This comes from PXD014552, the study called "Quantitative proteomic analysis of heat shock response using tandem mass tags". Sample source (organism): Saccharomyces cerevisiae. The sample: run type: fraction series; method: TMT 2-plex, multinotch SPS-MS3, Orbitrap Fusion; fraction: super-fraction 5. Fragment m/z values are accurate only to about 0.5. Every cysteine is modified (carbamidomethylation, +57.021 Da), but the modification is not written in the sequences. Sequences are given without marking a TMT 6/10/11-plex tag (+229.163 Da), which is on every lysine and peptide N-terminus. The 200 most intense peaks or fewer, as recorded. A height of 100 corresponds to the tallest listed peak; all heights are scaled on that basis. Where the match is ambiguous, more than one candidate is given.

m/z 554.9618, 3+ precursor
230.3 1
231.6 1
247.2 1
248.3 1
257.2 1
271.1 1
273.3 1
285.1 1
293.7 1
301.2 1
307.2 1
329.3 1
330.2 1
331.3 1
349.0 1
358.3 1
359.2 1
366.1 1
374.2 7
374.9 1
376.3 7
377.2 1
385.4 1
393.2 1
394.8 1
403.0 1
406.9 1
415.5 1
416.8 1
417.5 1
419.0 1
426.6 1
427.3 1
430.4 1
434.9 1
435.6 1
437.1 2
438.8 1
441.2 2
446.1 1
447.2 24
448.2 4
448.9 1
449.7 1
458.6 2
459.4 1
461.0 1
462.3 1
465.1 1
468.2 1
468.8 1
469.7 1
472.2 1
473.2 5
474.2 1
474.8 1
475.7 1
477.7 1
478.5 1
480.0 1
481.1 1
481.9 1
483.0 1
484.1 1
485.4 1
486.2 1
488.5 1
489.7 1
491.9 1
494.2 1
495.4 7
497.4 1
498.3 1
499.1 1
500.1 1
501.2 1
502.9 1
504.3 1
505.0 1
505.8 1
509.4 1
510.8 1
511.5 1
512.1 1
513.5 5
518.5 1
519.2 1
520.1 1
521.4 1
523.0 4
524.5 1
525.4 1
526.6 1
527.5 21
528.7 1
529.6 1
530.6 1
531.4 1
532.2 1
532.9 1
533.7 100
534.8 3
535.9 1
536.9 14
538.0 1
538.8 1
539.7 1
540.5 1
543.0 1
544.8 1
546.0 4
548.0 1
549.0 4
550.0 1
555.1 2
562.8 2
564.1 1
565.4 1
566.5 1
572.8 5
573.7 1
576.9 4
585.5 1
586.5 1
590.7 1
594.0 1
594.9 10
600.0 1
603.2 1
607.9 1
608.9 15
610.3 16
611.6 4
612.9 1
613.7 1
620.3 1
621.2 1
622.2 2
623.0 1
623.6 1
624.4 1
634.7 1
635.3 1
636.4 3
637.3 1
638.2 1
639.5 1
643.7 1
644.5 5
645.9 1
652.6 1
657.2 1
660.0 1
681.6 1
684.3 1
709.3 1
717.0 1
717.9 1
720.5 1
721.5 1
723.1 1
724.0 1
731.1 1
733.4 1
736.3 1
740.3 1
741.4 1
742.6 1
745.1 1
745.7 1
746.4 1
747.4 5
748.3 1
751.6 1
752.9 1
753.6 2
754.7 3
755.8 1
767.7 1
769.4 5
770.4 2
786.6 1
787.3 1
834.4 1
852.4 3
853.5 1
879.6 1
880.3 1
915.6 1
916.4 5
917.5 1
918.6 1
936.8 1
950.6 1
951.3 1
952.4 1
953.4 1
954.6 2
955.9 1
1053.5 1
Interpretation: TSFGFM(ox)HYAK
Estimated confidence: 0.99
Also possible: n/a
Mods: oxidation on M6; Calculated monoisotopic mass: 1661.8641 Da; Error: -0.3 ppm; Cleavages seen: 6 of 9; From protein: Sphingolipid C4-hydroxylase SUR2 (SUR2, P38992); Position in protein: 21-30; Observed mass: 1661.864 Da
Ion assignments:
| m/z | ion |
|---|---|
| 374.2 | y4^2 |
| 376.3 | y1 |
| 377.2 | y1+i |
| 447.2 | y2 |
| 448.2 | y2+i |
| 527.5 | b7^2 |
| 608.9 | b8^2 |
| 610.3 | y3 |
| 622.2 | b4 |
| 623.0 | b4+i |
| 644.5 | b9^2 |
| 747.4 | y4 |
| 748.3 | y4+i |
| 769.4 | b5 |
| 770.4 | b5+i |
| 916.4 | b6 |
| 917.5 | b6+i |